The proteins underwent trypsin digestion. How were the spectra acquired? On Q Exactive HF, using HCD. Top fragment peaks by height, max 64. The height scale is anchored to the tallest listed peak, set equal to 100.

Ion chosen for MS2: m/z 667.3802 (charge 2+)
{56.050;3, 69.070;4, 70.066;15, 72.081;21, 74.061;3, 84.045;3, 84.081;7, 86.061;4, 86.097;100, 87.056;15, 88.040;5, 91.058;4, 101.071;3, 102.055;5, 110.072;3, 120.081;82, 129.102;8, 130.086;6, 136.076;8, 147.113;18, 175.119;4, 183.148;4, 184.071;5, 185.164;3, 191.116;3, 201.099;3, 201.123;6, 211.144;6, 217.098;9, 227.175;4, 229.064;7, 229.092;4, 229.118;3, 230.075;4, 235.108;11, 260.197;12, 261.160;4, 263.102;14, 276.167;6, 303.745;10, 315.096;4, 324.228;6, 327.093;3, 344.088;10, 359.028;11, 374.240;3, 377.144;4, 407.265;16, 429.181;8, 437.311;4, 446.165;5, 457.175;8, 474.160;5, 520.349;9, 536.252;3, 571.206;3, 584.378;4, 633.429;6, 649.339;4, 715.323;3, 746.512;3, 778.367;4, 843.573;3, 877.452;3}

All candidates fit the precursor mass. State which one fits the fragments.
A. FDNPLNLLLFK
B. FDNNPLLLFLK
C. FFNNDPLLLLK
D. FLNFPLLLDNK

Which one? B, FDNNPLLLFLK. Matched b and y ions: 7 for A, 9 for B, 2 for C and 2 for D.

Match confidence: 99%
Labelled peaks: 86.097 = L/I immonium | 120.081 = F immonium | 147.113 = y1 | 407.265 = y3 | 70.066 = P immonium | 87.056 = N immonium | 263.102 = b2 | 260.197 = y2 | 235.108 = a2 | 520.349 = y4 | 129.102 = y1-H2O | 84.081 = K-NH3 immonium | 633.429 = y5 | 324.228 = PLL internal | 130.086 = y1-NH3 | 211.144 = PL internal | 88.040 = D immonium | 474.160 = b4-NH3 | 227.175 = LL internal | 377.144 = b3 | 437.311 = PLLL internal | 229.092 = NN internal | 230.075 = DN internal | 584.378 = PLLLF internal | 261.160 = LF internal | 183.148 = PL-CO internal | 843.573 = y7 | 201.099 = NN-CO internal | 746.512 = y6